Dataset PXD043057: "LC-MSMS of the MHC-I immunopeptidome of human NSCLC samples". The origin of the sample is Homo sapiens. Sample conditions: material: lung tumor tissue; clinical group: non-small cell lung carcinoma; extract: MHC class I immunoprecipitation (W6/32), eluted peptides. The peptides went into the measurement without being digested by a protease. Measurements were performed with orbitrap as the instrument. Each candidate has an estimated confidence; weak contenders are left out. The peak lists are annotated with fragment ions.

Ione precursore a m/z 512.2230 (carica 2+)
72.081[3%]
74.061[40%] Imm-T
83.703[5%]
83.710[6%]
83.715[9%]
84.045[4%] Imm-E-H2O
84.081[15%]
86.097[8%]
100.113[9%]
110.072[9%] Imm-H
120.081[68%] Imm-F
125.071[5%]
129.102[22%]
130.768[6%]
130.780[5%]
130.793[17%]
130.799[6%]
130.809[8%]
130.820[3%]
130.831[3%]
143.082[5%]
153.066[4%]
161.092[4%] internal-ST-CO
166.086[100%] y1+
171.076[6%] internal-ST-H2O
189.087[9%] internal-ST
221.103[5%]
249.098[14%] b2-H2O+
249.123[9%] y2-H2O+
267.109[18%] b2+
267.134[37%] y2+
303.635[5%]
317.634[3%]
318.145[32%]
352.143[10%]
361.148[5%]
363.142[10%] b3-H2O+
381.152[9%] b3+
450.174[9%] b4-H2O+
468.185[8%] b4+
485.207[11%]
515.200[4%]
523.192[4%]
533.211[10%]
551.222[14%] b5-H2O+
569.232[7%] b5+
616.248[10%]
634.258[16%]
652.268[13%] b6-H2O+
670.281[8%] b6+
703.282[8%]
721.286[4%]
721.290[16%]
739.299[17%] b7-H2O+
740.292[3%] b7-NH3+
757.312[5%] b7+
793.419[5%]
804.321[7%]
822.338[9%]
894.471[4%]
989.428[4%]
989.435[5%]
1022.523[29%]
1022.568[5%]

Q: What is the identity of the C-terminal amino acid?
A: F = phenylalanine.

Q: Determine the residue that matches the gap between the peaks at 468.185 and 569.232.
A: The spacing comes out at 101.047. That corresponds to threonine (T), residue mass 101.048.

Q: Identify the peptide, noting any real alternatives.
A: EHNSTTSTF
Estimated probability: 0.99

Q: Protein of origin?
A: Serine/threonine-protein kinase Sgk1 (SGK1, O00141), residues 249 to 257.

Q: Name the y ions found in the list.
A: y1 and y2.